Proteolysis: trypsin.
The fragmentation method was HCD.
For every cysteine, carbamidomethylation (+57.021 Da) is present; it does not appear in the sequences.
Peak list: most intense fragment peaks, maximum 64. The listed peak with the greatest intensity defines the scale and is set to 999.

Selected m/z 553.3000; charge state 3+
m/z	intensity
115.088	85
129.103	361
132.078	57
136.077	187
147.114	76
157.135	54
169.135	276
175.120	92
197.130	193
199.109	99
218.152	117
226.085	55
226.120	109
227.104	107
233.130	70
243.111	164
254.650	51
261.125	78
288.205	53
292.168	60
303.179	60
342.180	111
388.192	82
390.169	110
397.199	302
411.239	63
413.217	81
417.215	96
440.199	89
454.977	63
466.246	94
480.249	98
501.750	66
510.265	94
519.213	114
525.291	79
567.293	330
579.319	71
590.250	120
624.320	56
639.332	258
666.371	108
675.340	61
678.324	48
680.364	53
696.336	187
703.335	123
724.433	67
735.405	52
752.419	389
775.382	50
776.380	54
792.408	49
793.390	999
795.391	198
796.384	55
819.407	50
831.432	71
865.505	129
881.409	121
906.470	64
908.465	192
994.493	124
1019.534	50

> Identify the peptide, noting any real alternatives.
KAPGGPMLLPQ(+0.98)TYGAR
How sure: very high, 99%
Other contenders: -

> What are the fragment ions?
136.077: imm Y
175.120: y1
199.109: int. PQ(+0.98)-CO
226.120: int. APG
227.104: int. PQ(+0.98)
254.650: b6++
303.179: y3
388.192: y7-H2O++
397.199: y7++
411.239: b5
440.199: int. PGGPM
466.246: y4
567.293: y5
639.332: b7
678.324: y6-H2O
696.336: y6
752.419: b8
775.382: y7-H2O
793.390: y7
865.505: b9
906.470: y8

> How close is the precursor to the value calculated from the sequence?
theoretical_mz=553.2959; error=+7.5 ppm.